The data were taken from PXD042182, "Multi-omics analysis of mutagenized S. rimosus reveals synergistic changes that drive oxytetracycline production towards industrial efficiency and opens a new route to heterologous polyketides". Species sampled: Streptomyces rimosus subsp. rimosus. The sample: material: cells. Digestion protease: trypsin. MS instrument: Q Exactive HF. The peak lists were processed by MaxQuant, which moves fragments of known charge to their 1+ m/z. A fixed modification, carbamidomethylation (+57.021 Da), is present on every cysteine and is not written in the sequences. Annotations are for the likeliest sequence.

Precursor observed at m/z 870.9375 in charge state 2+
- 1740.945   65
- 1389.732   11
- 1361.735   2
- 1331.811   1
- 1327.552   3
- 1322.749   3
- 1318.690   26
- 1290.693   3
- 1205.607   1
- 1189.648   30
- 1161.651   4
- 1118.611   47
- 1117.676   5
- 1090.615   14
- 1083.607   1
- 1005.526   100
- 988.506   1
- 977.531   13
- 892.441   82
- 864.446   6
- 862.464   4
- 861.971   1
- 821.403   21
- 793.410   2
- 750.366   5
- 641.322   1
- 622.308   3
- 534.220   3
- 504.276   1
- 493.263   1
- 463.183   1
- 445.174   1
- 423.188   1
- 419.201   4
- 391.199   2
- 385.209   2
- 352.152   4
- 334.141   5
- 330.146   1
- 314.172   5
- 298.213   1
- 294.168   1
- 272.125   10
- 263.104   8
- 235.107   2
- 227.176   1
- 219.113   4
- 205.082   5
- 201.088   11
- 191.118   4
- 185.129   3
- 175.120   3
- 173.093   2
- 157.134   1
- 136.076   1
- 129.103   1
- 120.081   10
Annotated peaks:
m/z 205.082: y2+ +DA
m/z 352.152: y3+ +F
m/z 423.188: y4+ +A
m/z 294.168: b2+ +RH
m/z 493.263: b4+ +QA
m/z 622.308: b5+ +E
m/z 750.366: b6+ +Q
m/z 821.403: b7+ +A
m/z 892.441: b8+ +A
m/z 1005.526: b9+ +L
m/z 1118.611: b10+ +I
m/z 1189.648: b11+ +A
m/z 1318.690: b12+ +E
m/z 1389.732: b13+ +A
m/z 334.141: y3-H2O+
m/z 534.220: y5-H2O+
m/z 988.506: b9-NH3+
m/z 793.410: a7+
m/z 864.446: a8+
m/z 977.531: a9+
m/z 1090.615: a10+
m/z 1161.651: a11+
m/z 1290.693: a12+
m/z 1361.735: a13+
m/z 157.134: int(AL-CO)
m/z 173.093: int(AE-CO)
m/z 185.129: int(AL)
m/z 191.118: int(AF-CO)
m/z 201.088: int(AE)
m/z 219.113: int(AF)
m/z 227.176: int(LI)
m/z 235.107: int(FD-CO)
m/z 263.104: int(FD)
m/z 272.125: int(AEA)
m/z 298.213: int(ALI)
m/z 314.172: int(IAE)
m/z 385.209: int(IAEA)
m/z 463.183: int(EAFD)
m/z 120.081: immonium F
Candidates, best first:
* RHQAEQAALIAEAFDA (99%)
PTMs: none | Chemical formula: C75H117N23O25 | Calculated mass: 1739.8591 Da | Precursor error: +0.8 ppm | Intensity explained: 82% | Backbone bonds with an ion: 12 of 15 | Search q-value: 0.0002 | Protein: Multifunctional 2-oxoglutarate metabolism enzyme (kgd, A0ABY3YYC2) | Position in protein: 1266-1281 | Taxon: Streptomyces rimosus | Measured neutral mass: 1739.860 Da | Residues whose order the peaks leave open: R1-H2, Q3-A4, D15-A16